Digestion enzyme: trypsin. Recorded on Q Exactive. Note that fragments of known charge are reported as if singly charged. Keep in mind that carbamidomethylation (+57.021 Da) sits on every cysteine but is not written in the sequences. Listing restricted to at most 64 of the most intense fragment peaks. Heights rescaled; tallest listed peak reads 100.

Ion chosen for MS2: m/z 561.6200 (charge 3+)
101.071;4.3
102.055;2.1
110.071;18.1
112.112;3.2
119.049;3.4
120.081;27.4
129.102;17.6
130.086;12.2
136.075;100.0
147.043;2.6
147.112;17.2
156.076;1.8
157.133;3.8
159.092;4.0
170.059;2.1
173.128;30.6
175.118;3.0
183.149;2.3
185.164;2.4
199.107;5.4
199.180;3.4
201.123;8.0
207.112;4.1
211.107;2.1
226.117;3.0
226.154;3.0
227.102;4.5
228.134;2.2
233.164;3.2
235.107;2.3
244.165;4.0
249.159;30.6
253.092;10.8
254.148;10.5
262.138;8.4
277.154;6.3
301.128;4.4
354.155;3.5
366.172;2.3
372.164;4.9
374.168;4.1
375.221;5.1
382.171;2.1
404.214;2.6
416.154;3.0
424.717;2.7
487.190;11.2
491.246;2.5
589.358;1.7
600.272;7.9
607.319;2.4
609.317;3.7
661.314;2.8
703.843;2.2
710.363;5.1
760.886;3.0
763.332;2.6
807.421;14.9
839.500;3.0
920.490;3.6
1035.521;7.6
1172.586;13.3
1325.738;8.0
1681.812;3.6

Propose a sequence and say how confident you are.
YLAYHDLPTSFLDK [99%]

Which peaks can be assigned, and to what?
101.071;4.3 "unassigned"
102.055;2.1 "unassigned"
110.071;18.1 "H immonium"
112.112;3.2 "unassigned"
119.049;3.4 "unassigned"
120.081;27.4 "F immonium"
129.102;17.6 "y1-18"
130.086;12.2 "y1-17"
136.075;100.0 "Y immonium"
147.043;2.6 "unassigned"
147.112;17.2 "y1"
156.076;1.8 "unassigned"
157.133;3.8 "unassigned"
159.092;4.0 "unassigned"
170.059;2.1 "unassigned"
173.128;30.6 "unassigned"
175.118;3.0 "unassigned"
183.149;2.3 "unassigned"
185.164;2.4 "unassigned"
199.107;5.4 "internal-PT"
199.180;3.4 "unassigned"
201.123;8.0 "unassigned"
207.112;4.1 "internal-AY-28"
211.107;2.1 "unassigned"
226.117;3.0 "unassigned"
226.154;3.0 "unassigned"
227.102;4.5 "unassigned"
228.134;2.2 "unassigned"
233.164;3.2 "unassigned"
235.107;2.3 "internal-AY"
244.165;4.0 "unassigned"
249.159;30.6 "a2"
253.092;10.8 "internal-HD"
254.148;10.5 "unassigned"
262.138;8.4 "y2"
277.154;6.3 "b2"
301.128;4.4 "internal-YH"
354.155;3.5 "unassigned"
366.172;2.3 "internal-HDL"
372.164;4.9 "internal-AYH"
374.168;4.1 "unassigned"
375.221;5.1 "y3"
382.171;2.1 "b6^2"
404.214;2.6 "y7^2"
416.154;3.0 "internal-YHD"
424.717;2.7 "unassigned"
487.190;11.2 "internal-AYHD"
491.246;2.5 "unassigned"
589.358;1.7 "unassigned"
600.272;7.9 "unassigned"
607.319;2.4 "unassigned"
609.317;3.7 "y5"
661.314;2.8 "internal-PTSFLD"
703.843;2.2 "y12^2"
710.363;5.1 "y6"
760.886;3.0 "unassigned"
763.332;2.6 "b6"
807.421;14.9 "y7"
839.500;3.0 "unassigned"
920.490;3.6 "y8"
1035.521;7.6 "y9"
1172.586;13.3 "y10"
1325.738;8.0 "unassigned"
1681.812;3.6 "unassigned"

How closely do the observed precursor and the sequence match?
Error +1.8 ppm vs. calculated m/z 561.6190.